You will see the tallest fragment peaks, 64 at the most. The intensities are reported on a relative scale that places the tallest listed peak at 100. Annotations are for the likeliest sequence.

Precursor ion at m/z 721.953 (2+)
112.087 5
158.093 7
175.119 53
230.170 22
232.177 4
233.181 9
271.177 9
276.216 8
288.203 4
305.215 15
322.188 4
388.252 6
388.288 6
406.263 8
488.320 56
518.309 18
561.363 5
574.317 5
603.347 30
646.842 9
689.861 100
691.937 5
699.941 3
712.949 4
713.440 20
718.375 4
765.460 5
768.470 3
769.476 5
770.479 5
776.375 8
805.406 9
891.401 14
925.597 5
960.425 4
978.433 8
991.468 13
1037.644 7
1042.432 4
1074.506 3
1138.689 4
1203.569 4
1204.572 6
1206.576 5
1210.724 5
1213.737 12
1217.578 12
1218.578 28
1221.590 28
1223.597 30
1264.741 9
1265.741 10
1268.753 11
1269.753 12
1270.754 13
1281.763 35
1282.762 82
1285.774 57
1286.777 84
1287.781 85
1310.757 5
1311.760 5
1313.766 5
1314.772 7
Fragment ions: 175.12: y1 +R; 322.19: y2 +F; 518.31: y4 +PV; 1037.64: y6 +SK(+304.21); 406.26: b1 +(+304.21)-T; 925.60: b3 +SK(+304.21); 561.36: b5(2+) +PV; 158.09: y1-NH3; 712.95: p-H2O(2+); 713.44: p-NH3(2+); 112.09: imm(R-NH3); 305.22: cleaved tag
Proposed peptide: (+304.21)-TSK(+304.21)PVFR
Probability correct: 0.85
Mods: a TMTpro tag on the N-terminus and a TMTpro tag on K3
Monoisotopic mass: 1441.8902 Da
Explained intensity: 14%
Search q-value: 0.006
Source protein: Transmembrane protein 126A (TMEM126A, Q9H061)
Organism: Homo sapiens
Measured neutral mass: 1441.891 Da
Further peaks fit a co-eluting peptide: (+304.21)-M(+15.99)GESDDSILR [z=2] - 288.20: y2; 488.32: y4; 603.35: y5; 718.38: y6; 805.41: y7; 991.47: y9; 1042.43: b7

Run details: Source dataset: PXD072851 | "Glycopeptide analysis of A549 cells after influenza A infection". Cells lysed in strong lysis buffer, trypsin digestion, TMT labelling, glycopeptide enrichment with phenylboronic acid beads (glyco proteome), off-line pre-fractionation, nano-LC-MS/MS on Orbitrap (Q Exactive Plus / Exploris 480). Experimental condition: organism: Homo sapiens; influenza A virus; strain: A549; material: cells; fraction: F13. Proteins were proteolysed with trypsin. The fragments were produced by HCD.